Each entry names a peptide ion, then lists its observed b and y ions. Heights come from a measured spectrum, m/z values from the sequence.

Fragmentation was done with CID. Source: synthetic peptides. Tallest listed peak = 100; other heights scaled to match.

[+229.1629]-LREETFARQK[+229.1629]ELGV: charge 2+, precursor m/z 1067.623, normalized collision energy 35
	343.2543:9 [b(1)]
	499.3554:12 [b(2)]
	538.8005:4 [b(7)²⁺]
	628.3979:29 [b(3)]
	753.9275:4 [y(11)²⁺]
	757.4406:31 [b(4)]
	774.4922:18 [y(5)]
	858.4882:9 [b(5)]
	859.5093:18 [b(10)²⁺]
	896.4994:6 [y(13)²⁺]
	902.5508:41 [y(6)]
	924.0306:100 [b(11)²⁺]
	980.5726:67 [b(12)²⁺]
	1005.5566:21 [b(6)]
	1009.0834:83 [b(13)²⁺]
	1129.6891:12 [y(8)]
	1232.6949:10 [b(8)]
	1276.7574:12 [y(9)]
	1360.7534:12 [b(9)]
	1377.8052:47 [y(10)]
	1506.8478:31 [y(11)]
	1635.8904:17 [y(12)]
	1847.0540:3 [b(11)]
	1960.1381:12 [b(12)]

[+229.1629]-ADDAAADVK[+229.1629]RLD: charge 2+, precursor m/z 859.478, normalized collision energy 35
	301.2073:5 [b(1)]
	403.2299:1 [y(3)]
	416.2343:14 [b(2)]
	523.3138:3 [y(7)²⁺]
	531.2612:31 [b(3)]
	558.8323:12 [y(8)²⁺]
	594.3509:15 [y(9)²⁺]
	602.2983:6 [b(4)]
	651.8644:14 [y(10)²⁺]
	658.3665:5 [b(9)²⁺]
	673.3354:8 [b(5)]
	709.3779:14 [y(11)²⁺]
	736.4171:27 [b(10)²⁺]
	744.3726:55 [b(6)]
	760.4879:13 [y(4)]
	792.9591:100 [b(11)²⁺]
	958.4679:5 [b(8)]
	974.5832:5 [y(6)]
	1045.6204:1 [y(7)]
	1116.6575:3 [y(8)]
	1187.6946:22 [y(9)]
	1302.7214:10 [y(10)]
	1315.7258:3 [b(9)]
	1417.7484:1 [y(11)]
	1471.8269:1 [b(10)]

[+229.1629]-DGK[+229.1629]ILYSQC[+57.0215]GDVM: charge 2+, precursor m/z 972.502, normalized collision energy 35
	345.1971:6 [b(1)]
	574.8576:4 [b(6)²⁺]
	618.3737:1 [b(7)²⁺]
	682.4030:4 [b(8)²⁺]
	759.4765:3 [b(3)]
	762.4183:5 [b(9)²⁺]
	790.9290:4 [b(10)²⁺]
	800.4072:1 [y(12)²⁺]
	848.4424:100 [b(11)²⁺]
	872.5605:5 [b(4)]
	897.9767:34 [b(12)²⁺]
	985.6447:5 [b(5)]
	1148.7080:8 [b(6)]
	1235.7400:2 [b(7)]
	1363.7986:2 [b(8)]
	1599.8073:5 [y(12)]

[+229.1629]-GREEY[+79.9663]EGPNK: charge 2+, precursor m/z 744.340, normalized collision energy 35
	287.1917:1 [b(1)]
	358.2085:5 [y(3)]
	415.2299:19 [y(4)]
	443.2928:8 [b(2)]
	458.6761:1 [y(7)²⁺]
	472.7075:3 [b(5)²⁺]
	523.1973:2 [y(8)²⁺]
	537.2288:4 [b(6)²⁺]
	544.2725:3 [y(5)]
	565.7395:16 [b(7)²⁺]
	572.3354:11 [b(3)]
	601.2479:1 [y(9)²⁺]
	614.2659:11 [b(8)²⁺]
	671.2874:100 [b(9)²⁺]
	701.3780:19 [b(4)]
	787.3022:10 [y(6)]
	916.3448:3 [y(7)]
	944.4077:4 [b(5)]
	1045.3875:4 [y(8)]
	1073.4502:35 [b(6)]
	1130.4717:14 [b(7)]
	1227.5244:2 [b(8)]
	1341.5674:2 [b(9)]

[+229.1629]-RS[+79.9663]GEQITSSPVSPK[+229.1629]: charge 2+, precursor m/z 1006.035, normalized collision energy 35
	376.2757:21 [y(1)]
	386.2713:13 [b(1)]
	473.3285:100 [y(2)]
	560.3605:52 [y(3)]
	659.4290:19 [y(4)]
	729.9037:1 [y(12)²⁺]
	739.3337:16 [b(4)]
	756.4817:81 [y(5)]
	769.8743:10 [b(12)²⁺]
	818.4007:4 [b(13)²⁺]
	843.5137:30 [y(6)]
	867.3923:6 [b(5)]
	930.5458:25 [y(7)]
	980.4764:10 [b(6)]
	1031.5934:30 [y(8)]
	1081.5240:1 [b(7)]
	1144.6775:12 [y(9)]
	1168.5560:1 [b(8)]
	1255.5881:12 [b(9)]
	1272.7361:18 [y(10)]
	1352.6409:2 [b(10)]
	1401.7787:2 [y(11)]
	1451.7094:28 [b(11)]
	1458.8002:27 [y(12)]
	1538.7413:6 [b(12)]
	1625.7985:5 [y(13)]
	1635.7941:2 [b(13)]

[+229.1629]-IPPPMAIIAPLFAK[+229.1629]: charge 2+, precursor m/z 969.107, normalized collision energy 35
	494.8233:3 [y(7)²⁺]
	765.4531:1 [b(5)]
	797.9833:94 [y(13)²⁺]
	836.4902:2 [b(6)]
	875.5552:29 [y(6)]
	949.5742:2 [b(7)]
	988.6393:22 [y(7)]
	1062.6583:3 [b(8)]
	1101.7234:10 [y(8)]
	1133.6954:6 [b(9)]
	1172.7605:5 [y(9)]
	1303.8009:1 [y(10)]
	1400.8536:15 [y(11)]
	1490.9006:1 [b(12)]
	1497.9065:8 [y(12)]
	1561.9377:1 [b(13)]
	1594.9592:100 [y(13)]

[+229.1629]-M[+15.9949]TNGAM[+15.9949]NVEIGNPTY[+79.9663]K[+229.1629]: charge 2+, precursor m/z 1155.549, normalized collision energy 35
	376.2757:8 [y(1)]
	377.2056:4 [b(1)]
	478.2533:2 [b(2)]
	592.2962:5 [b(3)]
	619.3054:12 [y(2)]
	649.3177:3 [b(4)]
	720.3548:14 [y(3)]
	817.4058:100 [y(4)]
	867.3902:7 [b(6)]
	931.4488:19 [y(5)]
	967.4501:7 [y(15)²⁺]
	981.4331:12 [b(7)]
	988.4702:93 [y(6)]
	1080.5016:29 [b(8)]
	1101.5543:71 [y(7)]
	1209.5441:27 [b(9)]
	1230.5969:16 [y(8)]
	1322.6282:41 [b(10)]
	1329.6653:13 [y(9)]
	1379.6497:10 [b(11)]
	1443.7083:12 [y(10)]
	1493.6926:41 [b(12)]
	1590.7437:6 [y(11)]
	1661.7808:3 [y(12)]
	1691.7930:2 [b(14)]
	1718.8022:7 [y(13)]
	1832.8451:4 [y(14)]
	1933.8928:5 [y(15)]
	1934.8226:6 [b(15)]

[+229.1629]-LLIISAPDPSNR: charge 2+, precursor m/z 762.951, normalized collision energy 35
	343.2543:4 [b(1)]
	456.3383:13 [b(2)]
	473.2467:100 [y(4)]
	569.4224:13 [b(3)]
	682.5065:12 [b(4)]
	685.3264:4 [y(6)]
	769.5385:5 [b(5)]
	840.5756:12 [b(6)]
	843.3955:5 [y(8)]
	956.4796:7 [y(9)]
	1052.6553:73 [b(8)]
	1069.5636:4 [y(10)]
	1182.6477:4 [y(11)]

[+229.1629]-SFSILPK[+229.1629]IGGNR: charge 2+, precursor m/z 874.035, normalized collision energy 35
	289.1619:2 [y(2)]
	317.2022:10 [b(1)]
	346.1833:2 [y(3)]
	403.2048:6 [y(4)]
	464.2707:14 [b(2)]
	485.8034:6 [y(7)²⁺]
	516.2889:6 [y(5)]
	542.3455:5 [y(8)²⁺]
	551.3027:33 [b(3)]
	616.3943:5 [b(7)²⁺]
	642.4035:5 [y(10)²⁺]
	664.3867:43 [b(4)]
	672.9364:5 [b(8)²⁺]
	701.4471:4 [b(9)²⁺]
	715.9377:9 [y(11)²⁺]
	729.9579:1 [b(10)²⁺]
	777.4708:63 [b(5)]
	786.9793:14 [b(11)²⁺]
	970.5995:100 [y(7)]
	1083.6836:47 [y(8)]
	1196.7677:15 [y(9)]
	1231.7815:6 [b(7)]
	1283.7997:20 [y(10)]
	1344.8655:6 [b(8)]
	1401.8870:1 [b(9)]
	1430.8680:13 [y(11)]
	1572.9514:12 [b(11)]